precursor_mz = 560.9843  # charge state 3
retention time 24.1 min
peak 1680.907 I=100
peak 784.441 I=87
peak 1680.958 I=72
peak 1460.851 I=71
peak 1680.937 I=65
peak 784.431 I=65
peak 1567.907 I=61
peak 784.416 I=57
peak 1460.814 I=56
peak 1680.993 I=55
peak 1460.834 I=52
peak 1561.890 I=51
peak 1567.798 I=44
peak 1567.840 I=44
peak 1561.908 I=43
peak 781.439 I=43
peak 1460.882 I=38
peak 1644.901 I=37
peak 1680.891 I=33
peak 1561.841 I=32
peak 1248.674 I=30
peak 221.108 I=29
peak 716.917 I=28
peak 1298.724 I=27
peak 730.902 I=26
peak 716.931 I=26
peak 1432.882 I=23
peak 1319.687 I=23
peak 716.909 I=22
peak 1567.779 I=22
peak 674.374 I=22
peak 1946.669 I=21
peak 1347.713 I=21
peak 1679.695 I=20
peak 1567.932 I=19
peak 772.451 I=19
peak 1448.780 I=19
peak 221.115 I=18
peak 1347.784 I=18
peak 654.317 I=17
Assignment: IPGDLRDLRVEPVTT
Probability correct: 0.90
Elemental formula: C73H125N21O24
Calculated mass: 1679.9206 Da
Precursor error: +6.2 ppm
Bonds covered: 4 of 14
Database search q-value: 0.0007
Source protein: Interleukin-17 receptor B (IL17RB, Q9NRM6)
Protein's organism: Homo sapiens
Observed mass: 1679.931 Da
Identified fragments:
peak 1680.907 I=100 <unassigned>
peak 784.441 I=87 <unassigned>
peak 1680.958 I=72 <unassigned>
peak 1460.851 I=71 <unassigned>
peak 1680.937 I=65 <prec>
peak 784.431 I=65 <y14²⁺>
peak 1567.907 I=61 <unassigned>
peak 784.416 I=57 <y7-NH3>
peak 1460.814 I=56 <b13>
peak 1680.993 I=55 <unassigned>
peak 1460.834 I=52 <unassigned>
peak 1561.890 I=51 <b14>
peak 1567.798 I=44 <unassigned>
peak 1567.840 I=44 <y14>
peak 1561.908 I=43 <unassigned>
peak 781.439 I=43 <b14²⁺>
peak 1460.882 I=38 <unassigned>
peak 1644.901 I=37 <unassigned>
peak 1680.891 I=33 <unassigned>
peak 1561.841 I=32 <unassigned>
peak 1248.674 I=30 <unassigned>
peak 221.108 I=29 <unassigned>
peak 716.917 I=28 <unassigned>
peak 1298.724 I=27 <y11>
peak 730.902 I=26 <b13²⁺>
peak 716.931 I=26 <unassigned>
peak 1432.882 I=23 <unassigned>
peak 1319.687 I=23 <unassigned>
peak 716.909 I=22 <unassigned>
peak 1567.779 I=22 <unassigned>
peak 674.374 I=22 <unassigned>
peak 1946.669 I=21 <unassigned>
peak 1347.713 I=21 <unassigned>
peak 1679.695 I=20 <unassigned>
peak 1567.932 I=19 <unassigned>
peak 772.451 I=19 <b14-H2O²⁺>
peak 1448.780 I=19 <unassigned>
peak 221.115 I=18 <y2>
peak 1347.784 I=18 <unassigned>
peak 654.317 I=17 <internal PGDLRD>

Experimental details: The origin of the sample is Homo sapiens. Experimental condition: run type: fraction series; strain: IHW09063; material: HLA-homozygous B lymphoblastoid cells; medium: RPMI with 15% fetal bovine serum and sodium pyruvate; extract: HLA-DQ-bound peptides (SPVL3 antibody affinity eluate); fraction: RP-HPLC fraction 21. The peptides were not produced by a protease digestion step. These spectra were measured on TripleTOF 5600.